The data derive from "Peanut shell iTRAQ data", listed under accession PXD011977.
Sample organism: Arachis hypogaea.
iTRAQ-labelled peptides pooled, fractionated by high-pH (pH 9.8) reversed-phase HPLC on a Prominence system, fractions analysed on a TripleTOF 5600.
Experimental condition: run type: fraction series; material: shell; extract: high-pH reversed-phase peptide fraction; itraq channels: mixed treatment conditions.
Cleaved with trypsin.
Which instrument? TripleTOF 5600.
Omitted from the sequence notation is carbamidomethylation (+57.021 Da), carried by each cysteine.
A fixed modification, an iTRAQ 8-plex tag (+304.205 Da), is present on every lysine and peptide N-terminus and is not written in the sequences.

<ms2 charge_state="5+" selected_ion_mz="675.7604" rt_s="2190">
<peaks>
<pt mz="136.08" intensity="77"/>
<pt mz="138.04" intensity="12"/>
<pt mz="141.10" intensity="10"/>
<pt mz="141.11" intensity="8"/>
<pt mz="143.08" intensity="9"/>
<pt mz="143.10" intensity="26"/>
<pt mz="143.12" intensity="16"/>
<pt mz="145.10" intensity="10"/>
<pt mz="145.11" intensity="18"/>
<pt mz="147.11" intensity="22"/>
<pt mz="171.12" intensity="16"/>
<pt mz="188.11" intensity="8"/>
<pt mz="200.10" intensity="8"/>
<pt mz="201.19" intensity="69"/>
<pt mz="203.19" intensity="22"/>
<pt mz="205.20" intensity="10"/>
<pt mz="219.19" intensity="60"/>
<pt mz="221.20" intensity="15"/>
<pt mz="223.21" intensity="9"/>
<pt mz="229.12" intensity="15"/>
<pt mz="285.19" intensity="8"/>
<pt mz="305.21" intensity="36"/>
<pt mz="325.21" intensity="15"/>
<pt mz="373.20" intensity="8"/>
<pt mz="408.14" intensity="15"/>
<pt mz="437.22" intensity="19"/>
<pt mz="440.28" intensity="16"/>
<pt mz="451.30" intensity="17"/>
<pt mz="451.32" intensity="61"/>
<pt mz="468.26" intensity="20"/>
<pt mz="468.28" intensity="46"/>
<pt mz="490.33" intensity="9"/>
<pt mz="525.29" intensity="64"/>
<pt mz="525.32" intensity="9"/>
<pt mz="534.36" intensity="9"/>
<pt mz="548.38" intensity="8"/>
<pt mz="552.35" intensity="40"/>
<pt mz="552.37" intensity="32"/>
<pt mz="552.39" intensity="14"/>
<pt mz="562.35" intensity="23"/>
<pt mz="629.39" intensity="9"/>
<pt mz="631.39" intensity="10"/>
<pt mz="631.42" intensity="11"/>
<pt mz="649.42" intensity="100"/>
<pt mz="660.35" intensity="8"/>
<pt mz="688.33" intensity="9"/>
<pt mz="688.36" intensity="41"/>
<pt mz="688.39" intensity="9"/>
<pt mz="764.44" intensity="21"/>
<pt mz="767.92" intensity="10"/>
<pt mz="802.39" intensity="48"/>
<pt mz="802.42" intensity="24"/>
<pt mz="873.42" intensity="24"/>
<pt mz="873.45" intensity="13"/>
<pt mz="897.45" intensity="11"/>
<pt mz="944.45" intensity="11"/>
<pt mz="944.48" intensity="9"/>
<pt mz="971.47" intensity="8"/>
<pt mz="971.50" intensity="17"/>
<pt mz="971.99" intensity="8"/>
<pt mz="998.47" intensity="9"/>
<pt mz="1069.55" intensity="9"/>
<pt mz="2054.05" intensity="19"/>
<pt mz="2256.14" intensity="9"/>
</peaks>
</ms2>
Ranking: {"YGYNAATGKYEDLMAAGIIDPTK": "confident, 99%"}
Chemical formula: C131[13C]21H240N35[15N]3O45S
Calculated mass: 3373.7996 Da
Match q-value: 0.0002
Neutral mass: 3373.766 Da
Fragment matches: imm Y (136.08); int(AA) (143.08); int(AAG) (200.10); whole tag (305.21); y3^2 (325.21); int(YED) (408.14); a1 (440.28); y1 (451.32); b1 (468.28); int(GK) (490.33); b2 (525.29); y2-H2O (534.36); y2 (552.37); y3-H2O (631.42); y3 (649.42); b3 (688.36); y4 (764.44); b9^2 (767.92); b4 (802.42); b5 (873.45); b6 (944.48); b12^2 (971.50)